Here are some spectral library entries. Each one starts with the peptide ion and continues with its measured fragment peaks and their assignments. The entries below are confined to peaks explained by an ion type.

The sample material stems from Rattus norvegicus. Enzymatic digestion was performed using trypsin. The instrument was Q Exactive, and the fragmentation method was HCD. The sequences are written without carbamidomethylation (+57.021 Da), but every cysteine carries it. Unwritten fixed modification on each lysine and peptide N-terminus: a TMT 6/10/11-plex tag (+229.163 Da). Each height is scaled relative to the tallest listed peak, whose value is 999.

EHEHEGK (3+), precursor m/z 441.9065
• 102.055 [84] (Imm-E)
• 110.071 [999] (Imm-H)
• 230.170 [301] (intact tag)
• 239.113 [89] (int HE-CO)
• 248.639 [77] (b2 2+)
• 249.098 [161] (int HE-H2O)
• 267.108 [191] (int HE)
• 313.160 [71] (b3 2+)
• 331.217 [124] (a1)
• 341.198 [10] (y4-H2O 2+)
• 350.202 [143] (y4 2+)
• 359.212 [521] (b1)
• 372.684 [32] (b4-H2O 2+)
• 376.275 [116] (y1)
• 378.140 [16] (int EHE-H2O)
• 381.690 [175] (b4 2+)
• 396.151 [17] (int EHE)
• 405.720 [17] (y5-H2O 2+)
• 433.296 [806] (y2)
• 435.903 [32] (precursor-H2O 3+)
• 446.210 [44] (b5 2+)
• 468.276 [223] (a2)
• 474.721 [20] (b6 2+)
• 483.254 [24] (y6 2+)
• 496.271 [658] (b2)
• 544.328 [130] (y3-H2O)
• 562.339 [735] (y3)
• 597.318 [266] (a3)
• 607.303 [10] (b3-H2O)
• 625.313 [651] (b3)
• 699.398 [115] (y4)
• 734.376 [29] (a4)
• 762.371 [37] (b4)
• 810.429 [12] (y5-H2O)
• 828.441 [25] (y5)
• 891.417 [17] (b5)
Posterior probability: 0.99

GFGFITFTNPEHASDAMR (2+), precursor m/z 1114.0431
• 110.072 [206] (Imm-H)
• 175.119 [411] (y1)
• 230.170 [999] (intact tag)
• 287.191 [134] (b1)
• 377.196 [813] (y3)
• 406.264 [162] (a2)
• 491.281 [147] (b3)
• 610.354 [513] (a4)
• 638.349 [615] (b4)
• 751.432 [437] (b5)
• 787.348 [434] (y7)
• 852.480 [184] (b6)
• 1013.441 [211] (y9)
• 1214.642 [272] (b9)
• 1228.538 [112] (y11)
• 1440.730 [118] (b11)
• 1476.633 [156] (y13)
Posterior probability: 0.99

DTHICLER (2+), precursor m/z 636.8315
• 110.072 [293] (Imm-H)
• 112.087 [114] (Imm-R-NH3)
• 133.043 [139] (Imm-C(cam))
• 158.093 [135] (y1-NH3)
• 175.119 [999] (y1)
• 223.155 [44] (int HI-CO)
• 230.170 [413] (intact tag)
• 239.114 [105] (int TH)
• 243.134 [37] (int LE)
• 246.127 [146] (int IC-CO)
• 251.151 [39] (int HI)
• 274.122 [123] (int IC)
• 287.135 [46] (y2-NH3)
• 304.162 [42] (y2)
• 345.197 [457] (b1)
• 348.698 [127] (b4 2+)
• 385.155 [33] (int CLE-H2O)
• 400.219 [42] (y3-NH3)
• 403.165 [106] (int CLE)
• 417.247 [106] (y3)
• 418.251 [139] (a2)
• 428.713 [430] (b5 2+)
• 446.244 [221] (b2)
• 485.255 [47] (b6 2+)
• 549.776 [41] (b7 2+)
• 555.309 [174] (a3)
• 560.249 [42] (y4-NH3)
• 565.292 [39] (b3-H2O)
• 577.277 [185] (y4)
• 583.304 [906] (b3)
• 627.826 [191] (precursor-H2O 2+)
• 668.391 [50] (a4)
• 690.359 [121] (y5)
• 696.388 [323] (b4)
• 827.420 [129] (y6)
• 856.419 [117] (b5)
• 928.465 [558] (y7)
• 969.500 [46] (b6)
• 1098.536 [37] (b7)
Posterior probability: 0.99

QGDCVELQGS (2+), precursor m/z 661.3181
• 101.071 [42] (Imm-Q)
• 102.055 [50] (Imm-E)
• 106.050 [26] (y1)
• 145.061 [37] (y2-H2O)
• 230.170 [217] (intact tag)
• 273.119 [158] (y3-H2O)
• 358.228 [62] (b1)
• 415.250 [40] (b2)
• 530.277 [294] (b3)
• 690.306 [700] (b4)
• 761.380 [221] (a5)
• 789.374 [372] (b5)
• 890.422 [210] (a6)
• 918.417 [999] (b6)
• 1003.505 [41] (a7)
• 1031.508 [71] (b7)
Posterior probability: 0.99

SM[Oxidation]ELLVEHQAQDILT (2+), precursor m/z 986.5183
• 101.071 [85] (Imm-Q)
• 110.072 [999] (Imm-H)
• 230.170 [244] (intact tag)
• 289.207 [122] (a1)
• 315.129 [45] (int AQD)
• 317.202 [33] (b1)
• 377.157 [33] (int EHQ-H2O)
• 395.166 [41] (int EHQ)
• 443.188 [88] (int QAQD)
• 465.219 [31] (int HQAQ)
• 529.281 [145] (b3-CH4SO)
• 592.814 [224] (b8 2+)
• 593.276 [89] (b3)
• 642.365 [204] (b4-CH4SO)
• 656.841 [247] (b9 2+)
• 660.361 [194] (y6)
• 692.358 [109] (b10 2+)
• 706.365 [210] (b4)
• 755.450 [376] (b5-CH4SO)
• 805.390 [40] (b12-NH3 2+)
• 813.903 [211] (b12 2+)
• 819.448 [326] (b5)
• 854.516 [284] (b6-CH4SO)
• 918.518 [237] (b6)
• 983.560 [476] (b7-CH4SO)
• 984.562 [487] (b7-CH4SO 13C)
• 1047.558 [306] (b7)
• 1184.616 [32] (b8)
Posterior probability: 0.99

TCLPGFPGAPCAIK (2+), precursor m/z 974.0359
• 120.081 [83] (Imm-F)
• 155.081 [80] (int PG)
• 226.119 [72] (int PGA)
• 230.096 [30] (int PC-CO)
• 230.170 [663] (intact tag)
• 258.090 [88] (int PC)
• 302.150 [57] (int PGF)
• 303.223 [88] (a1)
• 329.128 [157] (int APC)
• 331.218 [248] (b1)
• 376.276 [571] (y1)
• 442.212 [86] (int PCAI)
• 456.225 [42] (int PGFPG)
• 463.254 [222] (a2)
• 473.239 [76] (b2-H2O)
• 483.203 [31] (int PGAPC)
• 489.360 [221] (y2)
• 491.249 [999] (b2)
• 521.799 [64] (y8 2+)
• 527.262 [99] (int PGFPGA)
• 554.240 [64] (int PGAPCA)
• 560.396 [149] (y3)
• 576.338 [674] (a3)
• 604.332 [751] (b3)
• 701.386 [38] (b4)
• 720.425 [51] (y4)
• 730.409 [14] (a5)
• 758.406 [308] (b5)
• 817.480 [886] (y5)
• 877.480 [452] (a6)
• 905.474 [477] (b6)
• 945.539 [96] (y7)
• 965.026 [45] (precursor-H2O 2+)
• 1042.591 [748] (y8)
• 1059.550 [91] (b8)
• 1102.590 [90] (a9)
• 1130.586 [219] (b9)
• 1189.664 [83] (y9)
• 1246.684 [79] (y10)
• 1343.734 [487] (y11)
• 1387.667 [15] (b11)
• 1456.819 [13] (y12)
• 1458.702 [16] (b12)
• 1571.787 [31] (b13)
Posterior probability: 0.99